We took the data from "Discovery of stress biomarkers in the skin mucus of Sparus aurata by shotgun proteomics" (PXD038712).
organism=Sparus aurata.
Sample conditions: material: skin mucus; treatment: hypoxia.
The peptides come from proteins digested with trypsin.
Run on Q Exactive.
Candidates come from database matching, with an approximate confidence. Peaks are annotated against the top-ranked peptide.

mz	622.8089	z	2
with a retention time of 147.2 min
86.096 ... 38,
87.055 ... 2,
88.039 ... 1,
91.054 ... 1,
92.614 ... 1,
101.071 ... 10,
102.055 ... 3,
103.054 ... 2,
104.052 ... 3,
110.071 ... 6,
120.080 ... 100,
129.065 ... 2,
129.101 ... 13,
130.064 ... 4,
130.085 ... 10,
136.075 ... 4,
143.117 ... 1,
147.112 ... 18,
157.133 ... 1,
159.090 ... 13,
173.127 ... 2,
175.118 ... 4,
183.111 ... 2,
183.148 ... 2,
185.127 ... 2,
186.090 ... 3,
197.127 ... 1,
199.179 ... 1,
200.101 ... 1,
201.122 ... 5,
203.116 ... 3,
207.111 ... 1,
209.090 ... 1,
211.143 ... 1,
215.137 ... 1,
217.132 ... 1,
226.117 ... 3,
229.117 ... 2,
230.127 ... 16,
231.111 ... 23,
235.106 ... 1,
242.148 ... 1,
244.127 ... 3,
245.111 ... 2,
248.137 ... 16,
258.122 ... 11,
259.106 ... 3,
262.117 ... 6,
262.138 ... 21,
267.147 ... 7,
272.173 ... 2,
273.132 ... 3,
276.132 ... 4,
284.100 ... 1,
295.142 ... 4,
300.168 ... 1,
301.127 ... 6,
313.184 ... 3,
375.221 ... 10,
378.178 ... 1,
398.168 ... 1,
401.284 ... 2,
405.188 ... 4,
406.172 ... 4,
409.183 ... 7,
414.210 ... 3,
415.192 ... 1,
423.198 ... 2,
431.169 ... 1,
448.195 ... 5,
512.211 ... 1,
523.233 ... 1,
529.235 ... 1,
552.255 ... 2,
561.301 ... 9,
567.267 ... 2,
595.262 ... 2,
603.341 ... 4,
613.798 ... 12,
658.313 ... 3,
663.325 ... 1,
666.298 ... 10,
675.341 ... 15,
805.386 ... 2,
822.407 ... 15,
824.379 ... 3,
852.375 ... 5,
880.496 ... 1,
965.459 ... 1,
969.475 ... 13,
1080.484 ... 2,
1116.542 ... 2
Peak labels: immonium L/I (86.096), immonium N (87.055), immonium D (88.039), a1 (101.071), immonium F (120.080), y1-H2O (129.101), y1-NH3 (130.085), y1 (147.112), immonium W (159.090), LD-CO internal (201.122), LD internal (229.117), y2-H2O (244.127), y2-NH3 (245.111), a2 (248.137), b2-H2O (258.122), b2-NH3 (259.106), FN internal (262.117), y2 (262.138), FF-CO internal (267.147), WL-CO internal (272.173), NW-CO internal (273.132), b2 (276.132), FF internal (295.142), WL internal (300.168), NW internal (301.127), y3 (375.221), b3-H2O (405.188), b3-NH3 (406.172), FFN internal (409.183), NWL internal (414.210), WLD internal (415.192), b3 (423.198), FNW internal (448.195), NWLD internal (529.235), b4-H2O (552.255), y4 (561.301), FFNW internal (595.262), precursor-H2O²⁺ (613.798), y5-NH3 (658.313), b5-H2O (666.298), y5 (675.341), y6-NH3 (805.386), y6 (822.407), b6-H2O (852.375), b7-H2O (965.459), y7 (969.475), b8-H2O (1080.484), y8 (1116.542)
Match: QFFFNWLDK, 99%
Modified residues: none; Calculated monoisotopic mass: 1243.6026 Da; Mass error: +0.5 ppm; Matched intensity: 78%; Bond coverage: 8 of 8; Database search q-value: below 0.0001; Organism: Sparus aurata; Measured neutral mass: 1243.603 Da; Order not fixed by the main ion series: none